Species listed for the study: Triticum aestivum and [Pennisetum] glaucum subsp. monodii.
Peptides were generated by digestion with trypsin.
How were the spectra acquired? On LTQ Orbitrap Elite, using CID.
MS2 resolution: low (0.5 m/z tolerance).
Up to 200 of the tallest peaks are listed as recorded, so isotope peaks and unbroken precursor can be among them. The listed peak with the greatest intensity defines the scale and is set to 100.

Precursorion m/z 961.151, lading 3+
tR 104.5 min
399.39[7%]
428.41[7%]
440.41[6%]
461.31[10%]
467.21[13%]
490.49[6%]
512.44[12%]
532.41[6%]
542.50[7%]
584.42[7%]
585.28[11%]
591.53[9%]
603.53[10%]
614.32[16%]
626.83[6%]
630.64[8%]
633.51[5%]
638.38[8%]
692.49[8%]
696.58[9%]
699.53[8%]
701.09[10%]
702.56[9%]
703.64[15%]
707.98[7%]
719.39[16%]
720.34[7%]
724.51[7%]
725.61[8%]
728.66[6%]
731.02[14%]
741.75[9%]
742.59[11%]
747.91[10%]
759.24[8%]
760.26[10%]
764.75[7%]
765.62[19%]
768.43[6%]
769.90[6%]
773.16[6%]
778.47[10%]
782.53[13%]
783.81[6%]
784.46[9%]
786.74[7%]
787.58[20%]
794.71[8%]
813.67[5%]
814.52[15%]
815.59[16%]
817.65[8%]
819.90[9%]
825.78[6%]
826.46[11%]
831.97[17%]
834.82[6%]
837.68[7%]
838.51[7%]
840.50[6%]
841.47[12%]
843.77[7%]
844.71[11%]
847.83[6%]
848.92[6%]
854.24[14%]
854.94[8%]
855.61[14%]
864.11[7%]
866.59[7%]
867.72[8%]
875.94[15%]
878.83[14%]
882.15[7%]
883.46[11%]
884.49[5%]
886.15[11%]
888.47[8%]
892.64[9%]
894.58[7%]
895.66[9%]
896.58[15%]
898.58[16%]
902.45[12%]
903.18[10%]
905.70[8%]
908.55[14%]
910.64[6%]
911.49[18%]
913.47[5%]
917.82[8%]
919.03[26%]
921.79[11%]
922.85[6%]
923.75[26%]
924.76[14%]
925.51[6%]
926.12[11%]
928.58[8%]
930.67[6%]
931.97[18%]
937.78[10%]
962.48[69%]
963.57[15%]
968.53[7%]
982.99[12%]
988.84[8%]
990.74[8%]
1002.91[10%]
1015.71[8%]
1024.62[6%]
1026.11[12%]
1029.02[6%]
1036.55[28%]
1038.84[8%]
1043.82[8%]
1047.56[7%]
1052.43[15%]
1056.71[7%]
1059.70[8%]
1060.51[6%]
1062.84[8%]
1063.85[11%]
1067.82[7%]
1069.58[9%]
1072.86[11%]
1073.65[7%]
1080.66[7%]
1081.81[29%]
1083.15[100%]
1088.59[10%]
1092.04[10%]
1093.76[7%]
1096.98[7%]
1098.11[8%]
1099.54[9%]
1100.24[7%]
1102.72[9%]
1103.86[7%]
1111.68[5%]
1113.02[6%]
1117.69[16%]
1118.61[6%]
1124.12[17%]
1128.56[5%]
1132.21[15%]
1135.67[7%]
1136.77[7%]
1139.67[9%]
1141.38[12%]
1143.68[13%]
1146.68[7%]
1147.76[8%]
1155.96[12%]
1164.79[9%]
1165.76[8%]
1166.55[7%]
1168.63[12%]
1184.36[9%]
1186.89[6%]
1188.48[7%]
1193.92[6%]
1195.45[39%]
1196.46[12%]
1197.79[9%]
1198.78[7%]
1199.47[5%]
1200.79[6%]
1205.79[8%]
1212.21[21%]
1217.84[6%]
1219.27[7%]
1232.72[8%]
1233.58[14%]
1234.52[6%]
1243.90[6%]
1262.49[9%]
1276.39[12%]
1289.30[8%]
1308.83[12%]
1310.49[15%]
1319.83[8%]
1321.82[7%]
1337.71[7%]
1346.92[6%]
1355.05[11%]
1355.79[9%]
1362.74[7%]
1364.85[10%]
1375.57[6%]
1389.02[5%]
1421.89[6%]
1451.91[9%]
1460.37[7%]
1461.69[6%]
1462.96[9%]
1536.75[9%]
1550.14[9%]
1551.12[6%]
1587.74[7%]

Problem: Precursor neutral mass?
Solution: Mass (neutral) 2880.431 Da, computed as (m/z − 1.00728) × 3.

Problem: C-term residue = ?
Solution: R = arginine.

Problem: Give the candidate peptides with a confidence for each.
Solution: INEAYGAPGYEPVVLIDQPLQFYER
Posterior probability: 99%

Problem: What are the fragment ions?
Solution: y(3) = 467.21, y(4) = 614.32, b(7) = 719.39, b(7)+i = 720.34, b(14)²⁺ = 731.02, y(5) = 742.59, b(15)²⁺ = 787.58, y(6) = 855.61, y(15)²⁺ = 923.75, b(10) = 1036.55, y(8) = 1080.66, y(19)²⁺ = 1117.69, y(9) = 1195.45, y(9)+i = 1196.46, b(12) = 1262.49, y(10) = 1308.83, y(11) = 1421.89

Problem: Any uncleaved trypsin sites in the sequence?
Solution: Missed cleavages: none.

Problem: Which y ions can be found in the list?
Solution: y3, y4, y5, y6, y8, y9, y10, y11, y15 and y19.

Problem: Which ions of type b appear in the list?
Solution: b7, b10, b12, b14 and b15.